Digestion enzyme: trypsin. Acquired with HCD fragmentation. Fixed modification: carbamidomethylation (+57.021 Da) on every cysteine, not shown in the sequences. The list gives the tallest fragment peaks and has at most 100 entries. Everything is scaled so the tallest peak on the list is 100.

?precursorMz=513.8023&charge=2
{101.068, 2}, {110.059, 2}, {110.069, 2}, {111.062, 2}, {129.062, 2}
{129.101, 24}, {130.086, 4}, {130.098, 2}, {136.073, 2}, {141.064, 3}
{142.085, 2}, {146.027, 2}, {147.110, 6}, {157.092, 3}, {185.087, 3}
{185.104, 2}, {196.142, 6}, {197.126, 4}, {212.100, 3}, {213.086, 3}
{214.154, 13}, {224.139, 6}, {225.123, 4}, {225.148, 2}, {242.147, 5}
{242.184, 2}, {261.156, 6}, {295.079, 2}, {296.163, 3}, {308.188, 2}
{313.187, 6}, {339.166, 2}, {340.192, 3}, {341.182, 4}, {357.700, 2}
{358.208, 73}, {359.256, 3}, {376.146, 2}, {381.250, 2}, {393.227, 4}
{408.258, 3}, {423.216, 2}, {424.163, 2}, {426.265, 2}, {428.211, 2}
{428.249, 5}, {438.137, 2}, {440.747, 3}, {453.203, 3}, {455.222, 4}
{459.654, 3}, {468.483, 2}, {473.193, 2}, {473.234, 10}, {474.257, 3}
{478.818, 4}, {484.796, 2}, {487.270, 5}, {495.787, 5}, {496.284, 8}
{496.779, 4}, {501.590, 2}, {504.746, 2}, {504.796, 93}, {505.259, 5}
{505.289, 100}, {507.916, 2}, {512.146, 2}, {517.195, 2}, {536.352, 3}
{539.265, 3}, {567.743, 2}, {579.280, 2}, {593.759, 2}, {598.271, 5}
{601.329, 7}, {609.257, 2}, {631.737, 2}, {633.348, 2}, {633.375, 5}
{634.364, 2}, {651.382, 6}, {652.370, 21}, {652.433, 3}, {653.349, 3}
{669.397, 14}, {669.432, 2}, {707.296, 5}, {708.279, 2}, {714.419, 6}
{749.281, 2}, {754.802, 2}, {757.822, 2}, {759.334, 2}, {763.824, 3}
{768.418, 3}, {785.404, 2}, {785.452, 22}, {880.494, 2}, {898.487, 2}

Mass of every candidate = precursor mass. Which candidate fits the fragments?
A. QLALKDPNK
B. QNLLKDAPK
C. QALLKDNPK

A fits best. Match counts for b and y ions: 14 for A, 3 for B and 10 for C.

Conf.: 99%
Interpreted peaks: 129.101 y1-H2O, 130.086 y1-NH3, 147.110 y1, 213.086 internal DP, 214.154 a2, 224.139 b2-H2O, 225.123 b2-NH3, 242.147 b2, 242.184 internal LK, 261.156 y2, 296.163 b3-NH3, 313.187 b3, 341.182 y3-NH3, 358.208 y3, 393.227 y7 2+, 408.258 b4-H2O, 426.265 b4, 428.249 internal ALKD, 440.747 b8 2+, 455.222 y4-H2O, 473.234 y4, 504.796 parent-H2O 2+, 505.289 parent-NH3 2+, 536.352 b5-H2O, 601.329 y5, 651.382 b6-H2O, 652.370 b6-NH3, 669.397 b6, 714.419 y6, 768.418 y7-NH3, 785.452 y7, 880.494 b8